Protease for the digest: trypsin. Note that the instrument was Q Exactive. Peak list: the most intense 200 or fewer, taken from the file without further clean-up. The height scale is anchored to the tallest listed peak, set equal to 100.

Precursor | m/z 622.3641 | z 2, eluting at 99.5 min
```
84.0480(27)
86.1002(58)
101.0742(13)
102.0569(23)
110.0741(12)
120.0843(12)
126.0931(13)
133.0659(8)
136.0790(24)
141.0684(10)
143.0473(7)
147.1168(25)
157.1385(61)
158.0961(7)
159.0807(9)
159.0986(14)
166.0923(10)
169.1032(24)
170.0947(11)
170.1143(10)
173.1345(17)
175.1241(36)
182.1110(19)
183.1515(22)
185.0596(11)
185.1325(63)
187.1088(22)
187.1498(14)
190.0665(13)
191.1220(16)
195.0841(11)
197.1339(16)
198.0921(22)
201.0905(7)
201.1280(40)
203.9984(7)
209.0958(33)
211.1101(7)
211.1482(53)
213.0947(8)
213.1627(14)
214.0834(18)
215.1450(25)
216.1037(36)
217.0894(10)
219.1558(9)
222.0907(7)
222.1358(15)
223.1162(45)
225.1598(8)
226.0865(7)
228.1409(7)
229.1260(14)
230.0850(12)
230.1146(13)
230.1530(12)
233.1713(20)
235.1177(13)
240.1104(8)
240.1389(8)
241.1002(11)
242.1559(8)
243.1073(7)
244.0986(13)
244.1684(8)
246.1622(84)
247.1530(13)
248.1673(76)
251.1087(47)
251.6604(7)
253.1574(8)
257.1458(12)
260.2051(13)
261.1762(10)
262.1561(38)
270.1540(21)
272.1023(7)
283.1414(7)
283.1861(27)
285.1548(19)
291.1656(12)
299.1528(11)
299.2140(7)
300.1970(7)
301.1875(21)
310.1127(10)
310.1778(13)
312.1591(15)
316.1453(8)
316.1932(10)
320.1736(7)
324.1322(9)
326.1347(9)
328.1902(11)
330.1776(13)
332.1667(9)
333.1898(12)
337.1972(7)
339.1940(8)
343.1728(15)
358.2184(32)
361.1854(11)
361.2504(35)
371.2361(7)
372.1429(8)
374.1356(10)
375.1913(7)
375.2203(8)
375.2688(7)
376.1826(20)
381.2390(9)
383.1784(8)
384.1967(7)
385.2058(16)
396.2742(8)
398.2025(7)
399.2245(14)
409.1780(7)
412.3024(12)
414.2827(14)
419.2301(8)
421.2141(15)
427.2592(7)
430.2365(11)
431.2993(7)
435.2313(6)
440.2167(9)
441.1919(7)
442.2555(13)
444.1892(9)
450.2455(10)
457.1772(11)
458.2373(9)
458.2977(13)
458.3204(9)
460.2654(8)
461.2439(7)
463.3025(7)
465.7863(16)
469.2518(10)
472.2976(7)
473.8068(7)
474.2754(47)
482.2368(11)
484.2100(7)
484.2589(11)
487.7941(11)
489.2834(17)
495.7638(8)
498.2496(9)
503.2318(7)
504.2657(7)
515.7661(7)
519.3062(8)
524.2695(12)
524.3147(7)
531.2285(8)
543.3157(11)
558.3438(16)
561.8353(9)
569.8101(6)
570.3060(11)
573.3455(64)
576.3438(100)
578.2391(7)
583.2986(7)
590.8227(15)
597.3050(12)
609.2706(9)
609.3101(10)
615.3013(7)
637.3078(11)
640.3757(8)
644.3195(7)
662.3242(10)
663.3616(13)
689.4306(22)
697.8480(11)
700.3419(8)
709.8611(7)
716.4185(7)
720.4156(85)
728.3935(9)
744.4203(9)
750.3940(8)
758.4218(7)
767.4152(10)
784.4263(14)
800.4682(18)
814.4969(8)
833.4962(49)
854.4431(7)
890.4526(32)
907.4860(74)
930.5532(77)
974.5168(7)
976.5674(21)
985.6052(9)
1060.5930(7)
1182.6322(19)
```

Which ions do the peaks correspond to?
175.1241 y1 | 246.1622 y2 | 361.1854 y3 | 474.2754 y4 | 573.3455 y5 | 720.4156 y6 | 833.4962 y7 | 930.5532 y8 | 465.7863 y8++ | 185.1325 b2 | 524.3147 b5 | 158.0961 y1-NH3 | 229.1260 y2-NH3 | 343.1728 y3-H2O | 157.1385 a2 | 328.1902 int VLD | 358.2184 int PLF | 399.2245 int VLDA | 84.0480 Imm-E-H2O | 86.1002 Imm-L/I | 102.0569 Imm-E | 120.0843 Imm-F

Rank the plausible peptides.
ALEPLFVLDAR (0.99)

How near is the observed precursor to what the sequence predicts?
Calculated m/z 622.3559 implies an error of +13.2 ppm.

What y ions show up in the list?
y1, y2, y3, y4, y5, y6, y7 and y8.